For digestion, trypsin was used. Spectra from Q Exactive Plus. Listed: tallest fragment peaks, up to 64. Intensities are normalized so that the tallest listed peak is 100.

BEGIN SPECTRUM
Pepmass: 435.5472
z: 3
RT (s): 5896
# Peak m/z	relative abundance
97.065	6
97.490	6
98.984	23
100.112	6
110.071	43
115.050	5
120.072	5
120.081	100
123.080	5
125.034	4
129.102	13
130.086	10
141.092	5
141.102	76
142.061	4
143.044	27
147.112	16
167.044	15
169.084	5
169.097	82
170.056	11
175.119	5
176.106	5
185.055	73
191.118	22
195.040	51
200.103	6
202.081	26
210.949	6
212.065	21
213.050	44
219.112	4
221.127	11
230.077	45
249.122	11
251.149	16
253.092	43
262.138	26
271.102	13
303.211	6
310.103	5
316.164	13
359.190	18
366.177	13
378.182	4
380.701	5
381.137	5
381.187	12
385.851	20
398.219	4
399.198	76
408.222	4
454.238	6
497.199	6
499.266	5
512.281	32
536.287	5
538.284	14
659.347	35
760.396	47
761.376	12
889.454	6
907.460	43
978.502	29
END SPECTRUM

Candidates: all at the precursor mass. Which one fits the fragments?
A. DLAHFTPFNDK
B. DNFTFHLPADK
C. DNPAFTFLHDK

C fits best.

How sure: almost certain
Peaks accounted for: 110.071 is imm(H), 120.081 is imm(F), 129.102 is y1-H2O, 130.086 is y1-NH3, 141.102 is int PA-CO, 147.112 is y1, 169.097 is int PA, 191.118 is int AF-CO, 200.103 is y3 2+, 202.081 is a2, 212.065 is b2-H2O, 213.050 is b2-NH3, 219.112 is int AF, 221.127 is int FT-CO, 230.077 is b2, 249.122 is int FT, 251.149 is int LH, 253.092 is int HD, 262.138 is y2, 310.103 is b3-NH3, 316.164 is int PAF, 359.190 is y9 3+, 366.177 is int LHD, 380.701 is y6 2+, 381.137 is b4-NH3, 381.187 is y3-H2O, 398.219 is int FLH, 399.198 is y3, 454.238 is y7 2+, 499.266 is int TFLH, 512.281 is y4, 538.284 is y9 2+, 659.347 is y5, 760.396 is y6, 889.454 is y7-H2O, 907.460 is y7, 978.502 is y8